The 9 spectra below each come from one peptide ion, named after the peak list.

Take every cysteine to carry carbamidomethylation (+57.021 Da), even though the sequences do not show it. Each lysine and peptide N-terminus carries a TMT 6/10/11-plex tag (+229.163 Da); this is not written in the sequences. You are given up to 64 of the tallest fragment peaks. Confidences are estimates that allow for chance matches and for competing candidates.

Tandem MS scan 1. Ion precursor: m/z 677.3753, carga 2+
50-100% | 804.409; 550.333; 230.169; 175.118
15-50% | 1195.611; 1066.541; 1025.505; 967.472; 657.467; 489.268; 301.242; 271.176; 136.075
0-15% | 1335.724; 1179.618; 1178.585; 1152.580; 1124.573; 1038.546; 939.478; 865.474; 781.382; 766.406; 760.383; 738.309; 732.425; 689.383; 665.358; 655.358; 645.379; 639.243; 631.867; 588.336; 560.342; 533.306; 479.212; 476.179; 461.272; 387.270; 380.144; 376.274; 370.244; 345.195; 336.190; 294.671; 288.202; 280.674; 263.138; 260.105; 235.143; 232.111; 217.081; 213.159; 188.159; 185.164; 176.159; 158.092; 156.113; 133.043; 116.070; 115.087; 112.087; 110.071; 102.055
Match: VCVTDYVIR (prob. 0.99)
Annotated peaks: 112.09 (Imm-R-NH3), 133.04 (Imm-C(cam)), 136.08 (Imm-Y), 158.09 (y1-NH3), 175.12 (y1), 185.16 (internal VI-CO), 213.16 (internal VI), 217.08 (internal TD), 230.17 (intact tag), 232.11 (internal CV-CO), 235.14 (internal YV-CO), 260.11 (internal CV), 263.14 (internal YV), 271.18 (y2-NH3), 288.20 (y2), 301.24 (a1), 370.24 (y3-NH3), 380.14 (internal TDY), 387.27 (y3), 461.27 (a2), 476.18 (internal CVTD), 479.21 (internal VTDY), 489.27 (b2), 533.31 (y4-NH3), 550.33 (y4), 560.34 (a3), 588.34 (b3), 665.36 (y5), 689.38 (b4), 766.41 (y6), 804.41 (b5), 865.47 (y7), 939.48 (a6), 967.47 (b6), 1025.51 (y8), 1038.55 (a7), 1066.54 (b7), 1179.62 (b8)

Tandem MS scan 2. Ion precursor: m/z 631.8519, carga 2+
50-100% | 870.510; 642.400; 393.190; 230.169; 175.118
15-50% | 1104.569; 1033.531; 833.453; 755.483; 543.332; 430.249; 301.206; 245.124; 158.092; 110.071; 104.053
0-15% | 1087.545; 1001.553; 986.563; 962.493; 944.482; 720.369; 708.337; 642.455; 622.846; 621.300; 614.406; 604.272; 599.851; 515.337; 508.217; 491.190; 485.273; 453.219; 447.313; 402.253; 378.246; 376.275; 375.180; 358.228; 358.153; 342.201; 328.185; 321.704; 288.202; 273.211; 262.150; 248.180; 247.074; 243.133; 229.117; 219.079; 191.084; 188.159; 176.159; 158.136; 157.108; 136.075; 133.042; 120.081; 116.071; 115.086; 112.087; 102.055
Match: AELVLDMSR (prob. 0.99)
Annotated peaks: 102.06 (Imm-E), 104.05 (Imm-M), 112.09 (Imm-R-NH3), 157.11 (y1-H2O), 158.09 (y1-NH3), 175.12 (y1), 191.08 (internal MS-CO), 219.08 (internal MS), 229.12 (internal LD), 230.17 (intact tag), 243.13 (internal EL), 245.12 (y2-NH3), 247.07 (internal DM), 262.15 (y2), 273.21 (a1), 301.21 (b1), 328.19 (internal VLD), 342.20 (internal ELV), 375.18 (y3-H2O), 393.19 (y3), 402.25 (a2), 430.25 (b2), 491.19 (y4-NH3), 508.22 (y4), 515.34 (a3), 543.33 (b3), 604.27 (y5-NH3), 614.41 (a4), 621.30 (y5), 622.85 (parent-H2O²⁺), 642.40 (b4), 720.37 (y6), 755.48 (b5), 833.45 (y7), 870.51 (b6), 944.48 (y8-H2O), 962.49 (y8), 1001.55 (b7)

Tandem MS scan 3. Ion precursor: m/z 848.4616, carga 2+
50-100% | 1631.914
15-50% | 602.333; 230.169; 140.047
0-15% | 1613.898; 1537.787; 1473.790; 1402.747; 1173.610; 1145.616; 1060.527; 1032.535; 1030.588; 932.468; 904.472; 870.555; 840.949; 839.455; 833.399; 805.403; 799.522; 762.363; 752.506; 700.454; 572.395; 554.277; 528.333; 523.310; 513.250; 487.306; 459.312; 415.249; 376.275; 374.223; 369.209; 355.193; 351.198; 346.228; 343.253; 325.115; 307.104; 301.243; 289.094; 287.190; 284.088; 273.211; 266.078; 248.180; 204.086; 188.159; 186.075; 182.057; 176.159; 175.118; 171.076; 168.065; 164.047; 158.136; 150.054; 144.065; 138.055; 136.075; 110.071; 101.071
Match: GSIDCAVQIM[Oxidation]K (prob. 0.99)
Annotated peaks: 101.07 (Imm-Q), 230.17 (intact tag), 287.19 (b1), 346.23 (a2), 374.22 (b2), 376.28 (y1), 459.31 (a3), 487.31 (b3), 523.31 (y2), 572.40 (y3-CH4SO), 602.33 (b4), 700.45 (y4-CH4SO), 762.36 (b5), 799.52 (y5-CH4SO), 805.40 (a6), 833.40 (b6), 839.46 (parent-H2O²⁺), 870.56 (y6-CH4SO), 904.47 (a7), 932.47 (b7), 1030.59 (y7-CH4SO), 1032.54 (a8), 1060.53 (b8), 1145.62 (a9), 1173.61 (b9)

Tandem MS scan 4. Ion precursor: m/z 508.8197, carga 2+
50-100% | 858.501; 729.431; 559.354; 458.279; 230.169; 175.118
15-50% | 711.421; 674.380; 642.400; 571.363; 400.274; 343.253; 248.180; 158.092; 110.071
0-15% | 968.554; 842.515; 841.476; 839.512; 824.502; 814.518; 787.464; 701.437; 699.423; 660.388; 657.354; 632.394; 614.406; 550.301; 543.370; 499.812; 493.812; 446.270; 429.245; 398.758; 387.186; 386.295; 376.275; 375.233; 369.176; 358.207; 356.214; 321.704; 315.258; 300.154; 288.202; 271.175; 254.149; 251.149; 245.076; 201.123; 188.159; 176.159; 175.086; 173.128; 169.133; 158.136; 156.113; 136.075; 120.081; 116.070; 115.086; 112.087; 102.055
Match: IDLASIR (prob. 0.99)
Annotated peaks: 112.09 (Imm-R-NH3), 158.09 (y1-NH3), 173.13 (internal SI-CO), 175.12 (y1), 201.12 (internal SI), 230.17 (intact tag), 271.18 (y2-NH3), 288.20 (y2), 300.15 (internal DLA), 315.26 (a1), 343.25 (b1), 358.21 (y3-NH3), 375.23 (y3), 387.19 (internal DLAS), 429.25 (y4-NH3), 446.27 (y4), 458.28 (b2), 499.81 (parent-H2O²⁺), 543.37 (a3), 559.35 (y5), 571.36 (b3), 614.41 (a4), 642.40 (b4), 657.35 (y6-NH3), 674.38 (y6), 701.44 (a5), 711.42 (b5-H2O), 729.43 (b5), 814.52 (a6), 824.50 (b6-H2O), 842.52 (b6)

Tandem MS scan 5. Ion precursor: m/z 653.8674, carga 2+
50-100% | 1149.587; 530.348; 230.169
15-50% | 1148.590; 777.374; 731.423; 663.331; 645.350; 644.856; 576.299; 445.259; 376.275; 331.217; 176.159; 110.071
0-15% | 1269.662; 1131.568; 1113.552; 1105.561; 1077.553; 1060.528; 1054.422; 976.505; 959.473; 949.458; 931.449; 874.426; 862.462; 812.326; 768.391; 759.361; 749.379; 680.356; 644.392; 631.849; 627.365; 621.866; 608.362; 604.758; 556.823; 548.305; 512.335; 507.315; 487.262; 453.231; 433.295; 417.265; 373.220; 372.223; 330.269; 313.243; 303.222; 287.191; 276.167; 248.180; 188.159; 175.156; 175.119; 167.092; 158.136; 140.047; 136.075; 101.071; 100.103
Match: TNMSNPGK (prob. 0.90)
Annotated peaks: 230.17 (intact tag), 303.22 (a1), 331.22 (b1), 376.28 (y1), 417.27 (a2), 433.30 (y2), 445.26 (b2), 512.34 (y3-H2O), 530.35 (y3), 548.31 (a3), 576.30 (b3), 627.37 (y4-NH3), 644.39 (y4), 644.86 (parent-H2O²⁺), 645.35 (parent-NH3²⁺), 663.33 (b4), 731.42 (y5), 749.38 (a5), 759.36 (b5-H2O), 777.37 (b5), 862.46 (y6), 874.43 (b6), 931.45 (b7), 959.47 (y7-NH3), 976.51 (y7)

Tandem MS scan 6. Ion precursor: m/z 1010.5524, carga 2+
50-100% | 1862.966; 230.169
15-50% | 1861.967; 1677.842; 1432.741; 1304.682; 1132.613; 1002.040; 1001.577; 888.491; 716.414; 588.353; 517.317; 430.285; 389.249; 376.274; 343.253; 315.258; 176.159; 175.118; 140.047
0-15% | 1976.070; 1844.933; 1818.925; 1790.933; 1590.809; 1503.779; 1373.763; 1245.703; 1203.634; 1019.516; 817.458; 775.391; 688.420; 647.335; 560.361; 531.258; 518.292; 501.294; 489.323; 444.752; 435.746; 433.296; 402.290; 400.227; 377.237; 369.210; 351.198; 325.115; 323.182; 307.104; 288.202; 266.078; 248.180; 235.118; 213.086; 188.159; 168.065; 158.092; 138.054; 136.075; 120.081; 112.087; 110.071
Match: LSSAQTALMLQEETIR (prob. 0.99)
Annotated peaks: 112.09 (Imm-R-NH3), 158.09 (y1-NH3), 175.12 (y1), 230.17 (intact tag), 288.20 (y2), 315.26 (a1), 343.25 (b1), 389.25 (y3), 402.29 (a2), 430.29 (b2), 489.32 (a3), 517.32 (b3), 518.29 (y4), 560.36 (a4), 588.35 (b4), 647.34 (y5), 688.42 (a5), 716.41 (b5), 775.39 (y6), 817.46 (b6), 888.49 (b7), 1001.58 (b8), 1002.04 (parent-NH3²⁺), 1019.52 (y8), 1132.61 (b9), 1203.63 (y10), 1245.70 (b10), 1304.68 (y11), 1373.76 (b11), 1432.74 (y12), 1503.78 (y13), 1590.81 (y14), 1677.84 (y15)

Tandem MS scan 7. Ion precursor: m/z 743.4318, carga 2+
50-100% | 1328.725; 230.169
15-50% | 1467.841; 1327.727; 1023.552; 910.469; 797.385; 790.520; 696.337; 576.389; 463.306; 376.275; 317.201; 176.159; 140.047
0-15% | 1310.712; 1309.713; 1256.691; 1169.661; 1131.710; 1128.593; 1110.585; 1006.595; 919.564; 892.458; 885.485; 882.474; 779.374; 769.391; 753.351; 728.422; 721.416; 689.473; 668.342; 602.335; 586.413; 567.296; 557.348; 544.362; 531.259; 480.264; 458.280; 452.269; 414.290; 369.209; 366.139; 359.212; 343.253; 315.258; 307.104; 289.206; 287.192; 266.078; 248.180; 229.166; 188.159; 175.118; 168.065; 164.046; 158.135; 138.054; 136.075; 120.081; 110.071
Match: SYSETILSK (prob. 0.99)
Annotated peaks: 136.08 (Imm-Y), 230.17 (intact tag), 289.21 (a1), 317.20 (b1), 376.28 (y1), 452.27 (a2), 463.31 (y2), 480.26 (b2), 567.30 (b3), 576.39 (y3), 668.34 (a4), 689.47 (y4), 696.34 (b4), 769.39 (a5), 779.37 (b5-H2O), 790.52 (y5), 797.39 (b5), 882.47 (a6), 892.46 (b6-H2O), 910.47 (b6), 919.56 (y6), 1006.60 (y7), 1023.55 (b7), 1110.59 (b8), 1169.66 (y8)

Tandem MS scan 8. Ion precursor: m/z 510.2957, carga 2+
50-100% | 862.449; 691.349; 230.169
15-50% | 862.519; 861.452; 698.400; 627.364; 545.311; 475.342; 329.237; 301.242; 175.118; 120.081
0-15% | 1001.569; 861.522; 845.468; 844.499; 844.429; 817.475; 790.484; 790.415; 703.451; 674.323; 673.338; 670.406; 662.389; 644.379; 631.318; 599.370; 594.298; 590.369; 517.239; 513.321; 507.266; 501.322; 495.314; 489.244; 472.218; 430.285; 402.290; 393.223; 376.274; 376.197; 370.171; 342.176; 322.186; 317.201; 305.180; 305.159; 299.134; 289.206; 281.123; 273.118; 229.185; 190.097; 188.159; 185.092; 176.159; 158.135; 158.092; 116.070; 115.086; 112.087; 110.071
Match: VPSNAFR (prob. 0.99)
Annotated peaks: 112.09 (Imm-R-NH3), 120.08 (Imm-F), 158.09 (y1-NH3), 175.12 (y1), 185.09 (internal PS), 230.17 (intact tag), 273.12 (internal SNA), 281.12 (internal PSN-H2O), 299.13 (internal PSN), 301.24 (a1), 305.16 (y2-NH3), 322.19 (y2), 329.24 (b1), 370.17 (internal PSNA), 376.20 (y3-NH3), 393.22 (y3), 495.31 (b3-H2O), 507.27 (y4), 513.32 (b3), 517.24 (internal PSNAF), 594.30 (y5), 599.37 (a4), 627.36 (b4), 670.41 (a5), 673.34 (y6-H2O), 674.32 (y6-NH3), 691.35 (y6), 698.40 (b5), 817.48 (a6), 845.47 (b6)

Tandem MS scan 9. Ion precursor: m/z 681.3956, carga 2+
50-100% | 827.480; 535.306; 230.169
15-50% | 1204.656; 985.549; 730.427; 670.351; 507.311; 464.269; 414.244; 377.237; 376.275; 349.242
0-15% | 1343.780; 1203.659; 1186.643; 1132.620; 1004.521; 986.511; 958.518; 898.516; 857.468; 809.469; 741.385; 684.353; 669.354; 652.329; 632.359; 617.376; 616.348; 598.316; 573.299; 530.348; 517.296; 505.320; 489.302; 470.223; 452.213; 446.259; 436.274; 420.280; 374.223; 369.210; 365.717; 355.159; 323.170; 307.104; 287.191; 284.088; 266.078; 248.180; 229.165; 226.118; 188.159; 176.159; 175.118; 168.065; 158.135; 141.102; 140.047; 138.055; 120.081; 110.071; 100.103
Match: FSAPPQEK (prob. 0.99)
Annotated peaks: 120.08 (Imm-F), 226.12 (internal PQ), 230.17 (intact tag), 323.17 (internal PPQ), 349.24 (a1), 355.16 (internal PQE), 365.72 (y4²⁺), 376.28 (y1), 377.24 (b1), 414.24 (y5²⁺), 436.27 (a2), 446.26 (b2-H2O), 452.21 (internal PPQE), 464.27 (b2), 505.32 (y2), 507.31 (a3), 517.30 (b3-H2O), 535.31 (b3), 616.35 (y3-NH3), 632.36 (b4), 730.43 (y4), 809.47 (y5-H2O), 827.48 (y5), 857.47 (b6), 898.52 (y6), 958.52 (a7), 985.55 (y7), 986.51 (b7)

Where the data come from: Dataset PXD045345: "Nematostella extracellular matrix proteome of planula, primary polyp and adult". Species sampled: Nematostella vectensis. Enzyme: trypsin. Note that the instrument was Q Exactive.